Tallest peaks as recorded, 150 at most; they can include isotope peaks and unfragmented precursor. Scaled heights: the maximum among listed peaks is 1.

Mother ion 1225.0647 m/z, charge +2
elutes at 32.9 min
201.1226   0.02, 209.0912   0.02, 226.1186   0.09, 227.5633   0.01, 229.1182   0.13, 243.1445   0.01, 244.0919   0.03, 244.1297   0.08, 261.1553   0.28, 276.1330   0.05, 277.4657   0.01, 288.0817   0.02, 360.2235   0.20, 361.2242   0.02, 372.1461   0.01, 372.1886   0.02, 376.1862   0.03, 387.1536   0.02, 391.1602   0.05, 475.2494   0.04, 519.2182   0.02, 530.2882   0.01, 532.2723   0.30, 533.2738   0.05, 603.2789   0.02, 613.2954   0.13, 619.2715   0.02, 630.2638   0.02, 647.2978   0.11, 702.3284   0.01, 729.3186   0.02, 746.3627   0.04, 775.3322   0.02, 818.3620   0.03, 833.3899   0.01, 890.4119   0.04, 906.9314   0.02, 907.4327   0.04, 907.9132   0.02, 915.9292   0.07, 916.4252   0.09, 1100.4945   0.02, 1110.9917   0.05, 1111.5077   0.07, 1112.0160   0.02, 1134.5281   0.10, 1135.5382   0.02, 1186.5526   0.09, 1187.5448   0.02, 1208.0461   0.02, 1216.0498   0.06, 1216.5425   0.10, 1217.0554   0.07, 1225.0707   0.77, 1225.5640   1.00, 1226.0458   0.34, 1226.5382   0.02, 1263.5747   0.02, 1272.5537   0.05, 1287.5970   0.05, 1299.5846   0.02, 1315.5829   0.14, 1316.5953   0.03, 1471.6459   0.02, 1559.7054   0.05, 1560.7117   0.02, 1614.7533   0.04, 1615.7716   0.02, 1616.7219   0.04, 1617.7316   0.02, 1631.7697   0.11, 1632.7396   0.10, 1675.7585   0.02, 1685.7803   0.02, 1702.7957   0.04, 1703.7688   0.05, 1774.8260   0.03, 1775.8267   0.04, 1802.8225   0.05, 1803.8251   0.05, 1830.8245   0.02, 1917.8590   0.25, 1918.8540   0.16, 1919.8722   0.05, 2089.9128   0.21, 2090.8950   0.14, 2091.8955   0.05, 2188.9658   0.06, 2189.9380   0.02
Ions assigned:
* 261.1553 = y2
* 360.2235 = y3
* 475.2494 = y4
* 532.2723 = y5
* 647.2978 = y6
* 746.3627 = y7
* 833.3899 = y8
* 890.4119 = y9
* 1134.5281 = y11
* 1263.5747 = y12
* 1631.7697 = y15
* 1702.7957 = y16
* 1830.8245 = y17
* 915.9292 = y17²⁺
* 1110.9917 = y20²⁺
* 229.1182 = b2
* 376.1862 = b3
* 619.2715 = b5
* 818.3620 = b7
* 1186.5526 = b10
* 1315.5829 = b11
* 1559.7054 = b13
* 1616.7219 = b14
* 1703.7688 = b15
* 1802.8225 = b16
* 1917.8590 = b17
* 2089.9128 = b19
* 2188.9658 = b20
* 243.1445 = y2-H2O
* 244.1297 = y2-NH3
* 630.2638 = y6-NH3
* 1614.7533 = y15-NH3
* 906.9314 = y17-H2O²⁺
* 907.4327 = y17-NH3²⁺
* 729.3186 = b6-H2O
* 1685.7803 = b15-H2O
* 201.1226 = a2
* 1287.5970 = a11
* 1675.7585 = a15
* 1774.8260 = a16
* 1216.0498 = prec-H2O²⁺
* 1216.5425 = prec-NH3²⁺
* 244.0919 = internal-QD
* 276.1330 = internal-FQ
* 288.0817 = internal-DGD
* 391.1602 = internal-FQD
* 519.2182 = internal-FQDQ
* 603.2789 = internal-PFGSVD
* 361.2242 = y3 iso1
* 533.2738 = y5 iso1
* 916.4252 = y17²⁺ iso1
* 1135.5382 = y11 iso1
* 1316.5953 = b11 iso1
* 1560.7117 = b13 iso1
* 1617.7316 = b14 iso1
* 1775.8267 = a16 iso1
* 1803.8251 = b16 iso1
* 1918.8540 = b17 iso1
* 1919.8722 = b17 iso2
Candidate: VEFQDQAPRDEPFGSVDGDVNK
Estimated confidence: 99%
Modified residues: none
Calculated monoisotopic mass: 2448.1193 Da
Precursor mass error: -1.8 ppm
Matched intensity: 55%

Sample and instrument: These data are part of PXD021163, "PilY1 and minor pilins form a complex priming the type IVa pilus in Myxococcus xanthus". This sample is of Myxococcus xanthus DK 1622 origin. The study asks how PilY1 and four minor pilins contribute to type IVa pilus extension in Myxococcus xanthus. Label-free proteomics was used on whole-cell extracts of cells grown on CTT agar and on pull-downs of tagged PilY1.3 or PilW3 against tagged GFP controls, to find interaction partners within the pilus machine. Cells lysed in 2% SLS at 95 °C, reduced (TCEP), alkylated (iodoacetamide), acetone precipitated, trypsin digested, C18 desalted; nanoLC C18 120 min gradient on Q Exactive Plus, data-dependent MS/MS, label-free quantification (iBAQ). Experimental condition: strain: DK1622 derivative. Proteins were cut into peptides with trypsin.